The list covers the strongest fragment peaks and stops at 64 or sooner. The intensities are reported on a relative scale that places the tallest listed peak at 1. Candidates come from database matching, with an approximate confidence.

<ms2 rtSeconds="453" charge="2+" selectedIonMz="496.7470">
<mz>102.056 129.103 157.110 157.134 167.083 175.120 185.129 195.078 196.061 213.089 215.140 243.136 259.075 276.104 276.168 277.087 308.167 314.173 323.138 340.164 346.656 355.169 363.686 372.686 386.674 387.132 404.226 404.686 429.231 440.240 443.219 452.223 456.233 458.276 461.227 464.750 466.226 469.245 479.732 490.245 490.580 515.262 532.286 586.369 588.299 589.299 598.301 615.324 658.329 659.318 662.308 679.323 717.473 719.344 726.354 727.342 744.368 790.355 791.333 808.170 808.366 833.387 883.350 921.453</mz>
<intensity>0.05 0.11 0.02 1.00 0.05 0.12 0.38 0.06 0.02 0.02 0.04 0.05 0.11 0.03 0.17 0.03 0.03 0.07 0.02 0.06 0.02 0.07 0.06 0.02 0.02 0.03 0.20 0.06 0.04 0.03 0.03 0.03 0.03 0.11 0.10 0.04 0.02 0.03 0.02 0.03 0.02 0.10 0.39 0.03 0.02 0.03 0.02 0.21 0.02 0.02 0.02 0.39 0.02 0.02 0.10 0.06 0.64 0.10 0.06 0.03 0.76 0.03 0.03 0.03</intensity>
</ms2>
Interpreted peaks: 175.120 is y1 +R, 276.168 is y2 +T, 404.226 is y3 +Q, 532.286 is y4 +Q, 679.323 is y5 +M(+15.99), 340.164 is y5^2, 808.366 is y6 +E, 404.686 is y6^2, 921.453 is y7 +L, 461.227 is y7^2, 185.129 is b2 +AL, 314.173 is b3 +E, 157.110 is y1-H2O, 515.262 is y4-NH3, 615.324 is y5-CH4SO, 308.167 is y5-CH4SO^2, 744.368 is y6-CH4SO, 790.355 is y6-H2O, 791.333 is y6-NH3, 372.686 is y6-CH4SO^2, 429.231 is y7-CH4SO^2, 452.223 is y7-H2O^2, 157.134 is a2, 464.750 is prec-CH4SO^2, 215.140 is internal-LE-CO, 243.136 is internal-LE, 259.075 is internal-EM(+15.99)-H2O, 276.104 is internal-M(+15.99)Q, 277.087 is internal-EM(+15.99), 102.056 is imm(E)
Peptide: ALEM(+15.99)QQTR
Estimated confidence: almost certain, 99%
Next best: -
Mods: oxidation on M4 | Theoretical neutral mass: 991.4757 Da | Error: +3.8 ppm | Cleavages seen: 7 of 7 | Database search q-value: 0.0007 | Source protein: Quinone-modifying oxidoreductase subunit QmoC (SAMN02745219_03062, A0A1M6L5C9) | Precursor neutral mass: 991.479 Da | Stretches of unproven order: none

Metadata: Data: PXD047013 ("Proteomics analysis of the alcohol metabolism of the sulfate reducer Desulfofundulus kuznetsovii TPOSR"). organism=Desulfofundulus sp. TPOSR. Experimental condition: strain: TPOSR (DSM 110707); genome: GCF_011393055.1; material: cells; treatment: lactate (20 mM) as electron donor; time: mid-exponential phase. Digested with trypsin. Peptides were fragmented with HCD and the spectra were recorded on Orbitrap Exploris 480.